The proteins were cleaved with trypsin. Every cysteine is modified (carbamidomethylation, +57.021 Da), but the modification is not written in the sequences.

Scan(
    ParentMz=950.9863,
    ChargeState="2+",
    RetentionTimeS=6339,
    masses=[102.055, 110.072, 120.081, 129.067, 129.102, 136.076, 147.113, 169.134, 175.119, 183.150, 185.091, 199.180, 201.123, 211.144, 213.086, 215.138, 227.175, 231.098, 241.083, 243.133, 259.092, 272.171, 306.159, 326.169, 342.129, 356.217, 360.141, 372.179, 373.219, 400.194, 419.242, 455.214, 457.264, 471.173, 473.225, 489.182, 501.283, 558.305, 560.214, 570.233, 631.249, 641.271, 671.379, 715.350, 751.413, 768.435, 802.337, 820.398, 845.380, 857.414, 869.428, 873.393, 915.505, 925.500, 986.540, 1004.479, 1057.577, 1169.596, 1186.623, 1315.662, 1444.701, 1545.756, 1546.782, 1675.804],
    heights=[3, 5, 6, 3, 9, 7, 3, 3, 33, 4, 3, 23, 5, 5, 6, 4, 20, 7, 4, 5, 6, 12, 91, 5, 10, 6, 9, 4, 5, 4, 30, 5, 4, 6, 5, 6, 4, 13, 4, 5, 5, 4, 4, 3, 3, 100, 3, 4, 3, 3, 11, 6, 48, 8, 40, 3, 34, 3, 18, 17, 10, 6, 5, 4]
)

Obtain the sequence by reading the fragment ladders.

The precursor's neutral mass is 1899.958 Da, given m/z 950.9863 and charge 2+.

y-ion series, C-terminus onward, starting at 19.018 (water plus a proton):
y1 175.119: +156.101 = R
y2 272.171: +97.052 = P
y3 373.219: +101.048 = T
y(n) 501.283: +128.064 = a gap that may be Q, or A + G (this step gives no order)
y(n) 671.379: +170.096 = a gap that may be A + V, or G + L/I (this step gives no order)
y(n) 768.435: +97.056 = P
y(n) 915.505: +147.070 = F
y(n) 986.540: +71.035 = A
y(n) 1057.577: +71.037 = A
y(n) 1186.623: +129.046 = E
y(n) 1315.662: +129.039 = E
y(n) 1444.701: +129.039 = E
y(n) 1545.756: +101.055 = T
Subtracting the last y ion from MH+: 355.21 = a gap, not read here

Beginning at a proton (1.007), read the b ions from the N-terminus:
b2 227.175: +226.168 = a gap consistent with L/I + L/I
b3 356.217: +129.042 = E
b4 457.264: +101.047 = T
b6 715.350: +258.086 = a gap consistent with E + E

Combined: [226.168]ETEEEAAFP[170.096][128.064]TPR. These steps give only the mass of each gap.

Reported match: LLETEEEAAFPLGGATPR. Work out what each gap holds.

226.168: LL, 226.168 by calculation
170.096: LG, 170.106 by calculation
128.064: GA, 128.059 by calculation
Its calculated mass is 1899.958 Da, and the precursor gives 1899.958.

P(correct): 0.99
Annotated peaks:
y1 175.119
y2 272.171
y3 373.219
y5 501.283
y7 671.379
y8 768.435
y9 915.505
y10 986.540
y11 1057.577
y12 1186.623
y13 1315.662
y14 1444.701
y15 1545.756
b2 227.175
b3 356.217
b4 457.264
b6 715.350
y8-NH3 751.413
y12-NH3 1169.596
a2 199.180
internal GA 129.067
internal PL-CO 183.150
internal PL 211.144
internal ET-H2O 213.086
internal LE-CO 215.138
internal ET 231.098
internal EE-H2O 241.083
internal LE 243.133
internal EE 259.092
internal ETE-H2O 342.129
internal ETE 360.141
internal LETE 473.225
internal ETEE 489.182
E immonium 102.055
F immonium 120.081